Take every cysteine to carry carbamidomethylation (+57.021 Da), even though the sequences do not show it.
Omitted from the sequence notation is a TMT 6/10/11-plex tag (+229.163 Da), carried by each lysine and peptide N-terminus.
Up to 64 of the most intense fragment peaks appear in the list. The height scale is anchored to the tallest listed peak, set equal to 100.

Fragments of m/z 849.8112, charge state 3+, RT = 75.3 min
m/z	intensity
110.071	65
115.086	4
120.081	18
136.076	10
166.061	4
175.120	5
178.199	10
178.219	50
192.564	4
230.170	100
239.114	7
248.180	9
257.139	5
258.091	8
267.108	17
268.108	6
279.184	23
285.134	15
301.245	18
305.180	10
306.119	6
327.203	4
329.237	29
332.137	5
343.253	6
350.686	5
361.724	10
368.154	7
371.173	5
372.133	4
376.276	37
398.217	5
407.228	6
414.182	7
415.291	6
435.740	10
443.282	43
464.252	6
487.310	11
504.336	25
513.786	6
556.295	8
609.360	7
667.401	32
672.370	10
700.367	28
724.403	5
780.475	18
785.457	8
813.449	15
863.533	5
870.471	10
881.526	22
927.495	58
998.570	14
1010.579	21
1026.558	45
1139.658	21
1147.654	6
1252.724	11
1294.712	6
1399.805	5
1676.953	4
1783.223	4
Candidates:
1. VNPCIGGVILFHETLYQK via the M+1 peak (prob. 90%)
Explained intensity: 78%; Order taken from the database: P3-C4
Identified fragments:
H immonium	110.071
F immonium	120.081
Y immonium	136.076
whole tag	230.170
internal HE-CO	239.114
internal FH-CO	257.139
internal PC	258.091
internal HE	267.108
internal FH	285.134
a1	301.245
internal IGGV	327.203
b1	329.237
internal HET	368.154
internal PCI	371.173
internal NPC	372.133
y1	376.276
internal LFH	398.217
a2	415.291
b2	443.282
y2-NH3	487.310
y2	504.336
y3	667.401
a4	672.370
b4	700.367
y4	780.475
a5	785.457
b5	813.449
y5-H2O	863.533
b6	870.471
y5	881.526
b7	927.495
a8	998.570
y6	1010.579
b8	1026.558
b9	1139.658
b10	1252.724
y8	1294.712
b11	1399.805
y12	1676.953

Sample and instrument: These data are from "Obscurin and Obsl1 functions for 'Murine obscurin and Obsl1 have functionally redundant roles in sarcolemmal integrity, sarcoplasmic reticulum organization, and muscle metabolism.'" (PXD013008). Species: Mus musculus. The sample: run type: fraction series; material: soleus muscle. Proteins were cut into peptides with trypsin. Run on LTQ Orbitrap Elite, fragmented with HCD.